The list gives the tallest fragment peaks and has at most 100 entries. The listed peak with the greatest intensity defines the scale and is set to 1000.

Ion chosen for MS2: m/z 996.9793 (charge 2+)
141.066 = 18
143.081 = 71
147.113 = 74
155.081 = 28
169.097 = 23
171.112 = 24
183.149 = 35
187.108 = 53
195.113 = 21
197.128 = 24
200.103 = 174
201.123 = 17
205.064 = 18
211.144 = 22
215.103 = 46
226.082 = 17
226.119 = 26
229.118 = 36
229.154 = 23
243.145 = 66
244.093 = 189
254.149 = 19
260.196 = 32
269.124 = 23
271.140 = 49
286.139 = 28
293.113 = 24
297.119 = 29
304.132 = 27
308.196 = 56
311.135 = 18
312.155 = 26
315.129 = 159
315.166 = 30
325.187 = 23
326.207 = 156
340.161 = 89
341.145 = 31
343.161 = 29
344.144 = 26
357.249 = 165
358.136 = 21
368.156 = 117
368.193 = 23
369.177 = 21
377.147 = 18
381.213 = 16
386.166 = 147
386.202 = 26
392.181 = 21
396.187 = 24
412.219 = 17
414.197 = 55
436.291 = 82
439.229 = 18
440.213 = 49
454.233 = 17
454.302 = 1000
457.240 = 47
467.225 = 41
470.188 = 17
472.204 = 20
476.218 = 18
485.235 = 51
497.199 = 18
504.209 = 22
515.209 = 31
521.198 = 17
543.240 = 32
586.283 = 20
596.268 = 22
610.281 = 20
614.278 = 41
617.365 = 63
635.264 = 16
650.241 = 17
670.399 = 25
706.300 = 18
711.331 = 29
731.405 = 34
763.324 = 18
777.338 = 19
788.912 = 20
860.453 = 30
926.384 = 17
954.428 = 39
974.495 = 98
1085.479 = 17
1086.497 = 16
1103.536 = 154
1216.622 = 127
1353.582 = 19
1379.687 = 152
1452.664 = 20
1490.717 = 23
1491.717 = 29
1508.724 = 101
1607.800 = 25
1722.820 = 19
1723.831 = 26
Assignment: AAGADVEYLENENYPPLK (high, 99%)
Modifications: none
Elemental formula: C89H133N21O31
Theoretical neutral mass: 1991.9476 Da
Share of listed intensity explained: 74%
Cleavages seen: 16 of 17
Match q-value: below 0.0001
Source protein: 3-phosphoshikimate 1-carboxyvinyltransferase (aroA, B6EIX8)
Position in protein: 136-153
Observed mass: 1991.944 Da
Stretches of unproven order: none
Matched peaks: y(1) = 147.113, y(2) = 260.196, y(3) = 357.249, y(4) = 454.302, y(5) = 617.365, y(6) = 731.405, y(7) = 860.453, y(8) = 974.495, y(9) = 1103.536, y(10) = 1216.622, y(11) = 1379.687, y(12) = 1508.724, y(13) = 1607.800, y(14) = 1722.820, b(2) = 143.081, b(3) = 200.103, b(4) = 271.140, b(5) = 386.166, b(6) = 485.235, b(7) = 614.278, b(8) = 777.338, y(4)-H2O = 436.291, y(12)-H2O = 1490.717, b(5)-H2O = 368.156, b(6)-H2O = 467.225, b(7)-H2O = 596.268, a(4) = 243.145, a(6) = 457.240, a(7) = 586.283, PL-CO internal = 183.149, DV-CO internal = 187.108, PP internal = 195.113, VE-CO internal = 201.123, PL internal = 211.144, DV internal = 215.103, EN-H2O internal = 226.082, VE internal = 229.118, EN internal = 244.093, ADV internal = 286.139, EY internal = 293.113, PPL internal = 308.196, AGAD internal = 315.129, GADV internal = 343.161, DVE internal = 344.144, NEN internal = 358.136, VEY internal = 392.181, ENYP internal = 504.209, NENY internal = 521.198, y(12)-H2O iso1 = 1491.717, y(14) iso1 = 1723.831

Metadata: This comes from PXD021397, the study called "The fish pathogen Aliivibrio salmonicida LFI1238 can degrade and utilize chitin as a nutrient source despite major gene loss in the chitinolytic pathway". The sample was sourced from Aliivibrio salmonicida LFI1238. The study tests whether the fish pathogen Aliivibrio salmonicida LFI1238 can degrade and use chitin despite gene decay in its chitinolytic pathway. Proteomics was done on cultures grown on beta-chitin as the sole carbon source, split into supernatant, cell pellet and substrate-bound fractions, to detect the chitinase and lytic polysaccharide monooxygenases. The sample: strain: LFI1238; medium: minimal medium with 1% beta-chitin as sole carbon source; time: mid-exponential phase. Proteins were subjected to digestion with trypsin. Instrument: Q Exactive (fragmentation by HCD).